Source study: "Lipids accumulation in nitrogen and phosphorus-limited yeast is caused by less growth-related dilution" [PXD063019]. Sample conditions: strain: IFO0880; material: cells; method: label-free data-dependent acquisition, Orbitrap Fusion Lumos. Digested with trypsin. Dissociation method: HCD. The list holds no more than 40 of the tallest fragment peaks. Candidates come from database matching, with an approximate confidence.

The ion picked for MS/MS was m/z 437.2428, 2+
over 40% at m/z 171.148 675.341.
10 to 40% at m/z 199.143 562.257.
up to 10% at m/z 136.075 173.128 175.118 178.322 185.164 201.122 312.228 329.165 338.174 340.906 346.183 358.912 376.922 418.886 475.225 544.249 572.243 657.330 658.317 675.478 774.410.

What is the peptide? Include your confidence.
VVLSENGR
Assignment confidence: 99%

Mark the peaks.
175.12 is y1 | 346.18 is y3 | 475.23 is y4 | 562.26 is y5 | 675.34 is y6 | 338.17 is y6++ | 774.41 is y7 | 199.14 is b2 | 312.23 is b3 | 544.25 is y5-H2O | 657.33 is y6-H2O | 658.32 is y6-NH3 | 329.17 is y6-H2O++ | 171.15 is a2 | 173.13 is int(LS-CO) | 201.12 is int(LS)

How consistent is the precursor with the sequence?
A theoretical m/z of 437.2431 puts the error at -0.6 ppm.

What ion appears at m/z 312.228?
The m/z 312.228 peak is b3, meaning the first 3 residues (VVL), charge 1+.